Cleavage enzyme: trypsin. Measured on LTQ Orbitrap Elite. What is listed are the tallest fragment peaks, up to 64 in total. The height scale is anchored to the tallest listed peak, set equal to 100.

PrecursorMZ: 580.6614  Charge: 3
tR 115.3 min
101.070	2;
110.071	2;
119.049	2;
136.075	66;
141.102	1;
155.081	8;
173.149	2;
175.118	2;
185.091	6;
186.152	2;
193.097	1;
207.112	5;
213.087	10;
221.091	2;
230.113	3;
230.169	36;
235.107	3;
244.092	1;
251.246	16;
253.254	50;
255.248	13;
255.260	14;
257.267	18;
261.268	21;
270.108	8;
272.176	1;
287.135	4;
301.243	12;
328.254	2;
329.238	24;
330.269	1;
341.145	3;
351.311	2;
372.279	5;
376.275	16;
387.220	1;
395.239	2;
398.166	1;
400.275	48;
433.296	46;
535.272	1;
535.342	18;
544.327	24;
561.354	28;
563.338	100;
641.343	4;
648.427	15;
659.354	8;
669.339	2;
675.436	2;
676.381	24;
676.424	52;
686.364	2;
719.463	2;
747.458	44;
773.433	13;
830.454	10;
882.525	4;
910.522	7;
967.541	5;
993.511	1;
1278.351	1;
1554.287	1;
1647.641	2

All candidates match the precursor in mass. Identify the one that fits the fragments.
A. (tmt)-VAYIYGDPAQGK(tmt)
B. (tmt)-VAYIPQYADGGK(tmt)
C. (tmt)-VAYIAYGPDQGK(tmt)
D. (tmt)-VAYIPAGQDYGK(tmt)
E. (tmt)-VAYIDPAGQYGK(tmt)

(tmt)-VAYIAYGPDQGK(tmt) (C). b and y ions with a match: 7 for A, 7 for B, 15 for C, 6 for D and 6 for E.

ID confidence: 99%
Peak annotations: 376.275 y1, 433.296 y2, 561.354 y3, 676.381 y4, 773.433 y5, 387.220 y5^2+, 830.454 y6, 993.511 y7, 329.238 b1, 400.275 b2, 563.338 b3, 676.424 b4, 747.458 b5, 910.522 b6, 967.541 b7, 544.327 y3-NH3, 659.354 y4-NH3, 301.243 a1, 372.279 a2, 535.342 a3, 648.427 a4, 719.463 a5, 882.525 a6, 155.081 int GP, 185.091 int PD-CO, 193.097 int YG-CO, 207.112 int AY-CO, 213.087 int PD, 221.091 int YG, 235.107 int AY, 244.092 int DQ, 270.108 int GPD, 341.145 int PDQ, 398.166 int GPDQ, 101.070 Q immonium, 136.075 Y immonium, 230.169 intact tag